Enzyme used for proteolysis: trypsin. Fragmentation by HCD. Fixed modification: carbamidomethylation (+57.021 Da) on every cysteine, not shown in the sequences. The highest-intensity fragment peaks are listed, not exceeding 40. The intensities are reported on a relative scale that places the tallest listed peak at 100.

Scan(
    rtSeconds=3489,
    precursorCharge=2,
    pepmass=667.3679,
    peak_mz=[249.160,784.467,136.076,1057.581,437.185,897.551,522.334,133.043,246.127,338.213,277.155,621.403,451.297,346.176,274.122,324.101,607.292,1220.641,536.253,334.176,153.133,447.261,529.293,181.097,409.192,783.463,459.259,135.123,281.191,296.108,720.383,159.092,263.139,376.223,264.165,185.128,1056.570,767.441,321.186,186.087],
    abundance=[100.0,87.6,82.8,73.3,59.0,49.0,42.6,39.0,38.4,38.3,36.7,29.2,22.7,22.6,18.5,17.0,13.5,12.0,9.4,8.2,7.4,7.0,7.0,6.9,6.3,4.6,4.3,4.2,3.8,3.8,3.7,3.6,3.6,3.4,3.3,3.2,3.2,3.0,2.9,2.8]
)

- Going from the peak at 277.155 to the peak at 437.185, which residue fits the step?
  A gap of 160.030 fits cysteine (C) with carbamidomethylation, residue mass 160.031.

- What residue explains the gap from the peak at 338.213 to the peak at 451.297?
  Taking the difference yields 113.084, in agreement with leucine or isoleucine (L/I), residue mass 113.084.

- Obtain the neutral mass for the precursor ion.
  1332.721 Da = 2 × (m/z − 1.00728).

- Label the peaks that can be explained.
  y1 153.133
y2 281.191
y3 338.213
y4 451.297
y5 522.334
y6 621.403
y7 784.467
y8 897.551
y9 1057.581
y9^2 529.293
y10 1220.641
b2 277.155
b3 437.185
y1-H2O 135.123
y2-NH3 264.165
y3-NH3 321.186
y7-NH3 767.441
a2 249.160
a3 409.192
AI internal 185.128
GQ internal 186.087
CI-CO internal 246.127
YV internal 263.139
CI internal 274.122
YC-CO internal 296.108
YC internal 324.101
YVA internal 334.176
IYV internal 376.223
IYVA internal 447.261
CIYV internal 536.253
Imm-C(cam) 133.043
Imm-Y 136.076

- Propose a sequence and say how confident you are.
  1. LYCIYVAIGQK[Label:13C(6)] - 99%

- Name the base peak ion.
  You are looking at a2 at m/z 249.160, which corresponds to the first 2 residues (LY), charge 1+, minus CO.